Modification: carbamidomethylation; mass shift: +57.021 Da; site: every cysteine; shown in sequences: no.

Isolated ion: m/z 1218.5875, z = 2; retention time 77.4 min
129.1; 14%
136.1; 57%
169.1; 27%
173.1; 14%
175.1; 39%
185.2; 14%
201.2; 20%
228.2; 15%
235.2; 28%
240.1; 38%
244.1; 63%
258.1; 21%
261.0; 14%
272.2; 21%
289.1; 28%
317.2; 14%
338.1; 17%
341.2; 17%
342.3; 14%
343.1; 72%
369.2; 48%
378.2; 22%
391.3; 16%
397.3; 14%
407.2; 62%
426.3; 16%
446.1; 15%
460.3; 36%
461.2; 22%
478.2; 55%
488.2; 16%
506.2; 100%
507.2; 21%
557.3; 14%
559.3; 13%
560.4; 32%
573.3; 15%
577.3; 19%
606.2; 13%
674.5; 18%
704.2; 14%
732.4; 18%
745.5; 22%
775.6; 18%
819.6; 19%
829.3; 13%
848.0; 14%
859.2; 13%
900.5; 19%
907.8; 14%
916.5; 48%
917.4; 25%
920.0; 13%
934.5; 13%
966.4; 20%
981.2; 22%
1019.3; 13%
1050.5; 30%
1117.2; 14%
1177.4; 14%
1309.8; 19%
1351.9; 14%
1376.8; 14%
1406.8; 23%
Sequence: YVDGAVPAAEGPGSDSSTTTLWVR
Certainty: 0.99
Modifications: none
Elemental formula: C106H162N28O38
Theoretical neutral mass: 2435.1605 Da
Mass error: -0.0 ppm
Precursor neutral mass: 2435.160 Da
Interpreted peaks: 175.1 [y1], 460.3 [y3], 573.3 [y4], 775.6 [y6], 1050.5 [y9], 1406.8 [y13], 732.4 [y14^2], 916.5 [y18^2], 378.2 [b3], 506.2 [b5], 488.2 [b5-18], 235.2 [a2], 407.2 [a4], 478.2 [a5], 577.3 [a6], 745.5 [a8], 674.5 [y5 or a7], 507.2 [b5 iso1]

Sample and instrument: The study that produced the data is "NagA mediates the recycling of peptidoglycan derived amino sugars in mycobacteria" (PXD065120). Organism: Mycolicibacterium smegmatis. Sample conditions: material: whole cells; medium: Middlebrook 7H9; time: mid-exponential phase (OD600 0.8); genotype: wild type. The digest was prepared with trypsin. The instrument used was Orbitrap Fusion. Expect fragment mass errors of up to 0.5 m/z.